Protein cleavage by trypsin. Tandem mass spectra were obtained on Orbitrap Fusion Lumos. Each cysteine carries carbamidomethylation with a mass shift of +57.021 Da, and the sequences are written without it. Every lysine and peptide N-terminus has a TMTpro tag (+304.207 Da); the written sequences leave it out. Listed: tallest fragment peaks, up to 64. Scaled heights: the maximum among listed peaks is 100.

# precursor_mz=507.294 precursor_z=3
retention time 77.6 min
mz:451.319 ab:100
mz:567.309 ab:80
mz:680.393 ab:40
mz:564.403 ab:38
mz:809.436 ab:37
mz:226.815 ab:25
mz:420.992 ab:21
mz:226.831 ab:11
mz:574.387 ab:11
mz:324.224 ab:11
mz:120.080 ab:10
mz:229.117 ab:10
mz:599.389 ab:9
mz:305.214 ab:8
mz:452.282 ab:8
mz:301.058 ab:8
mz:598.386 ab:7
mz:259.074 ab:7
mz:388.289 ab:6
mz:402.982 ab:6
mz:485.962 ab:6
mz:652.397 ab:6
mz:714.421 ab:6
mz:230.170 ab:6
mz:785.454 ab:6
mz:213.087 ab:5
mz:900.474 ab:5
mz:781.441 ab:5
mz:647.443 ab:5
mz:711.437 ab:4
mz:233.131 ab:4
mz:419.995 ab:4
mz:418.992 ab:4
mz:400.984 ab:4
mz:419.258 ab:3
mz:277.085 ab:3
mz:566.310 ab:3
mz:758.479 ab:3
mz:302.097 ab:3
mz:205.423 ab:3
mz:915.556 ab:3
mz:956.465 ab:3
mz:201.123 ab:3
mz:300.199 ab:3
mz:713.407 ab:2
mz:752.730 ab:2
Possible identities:
#1 FDLEM(+15.99)LK - very strong
Chemical formula: C57[13C]14H116N10[15N]4O19S; Monoisotopic mass: 1518.8613 Da; Precursor neutral mass: 1518.860 Da
Fragment matches: y1 (451.319), b2 (567.309), b3 (680.393), y2 (564.403), b4 (809.436), imm. F (120.080), int DL (229.117), cleaved tag (305.214), b1 (452.282), int EM(+15.99)-H2O (259.074), parent-CH4SO+++ (485.962), a3 (652.397), a4 (781.441), y3-CH4SO (647.443), y3 (711.437), int EM(+15.99) (277.085), b5 (956.465), int DL-CO (201.123)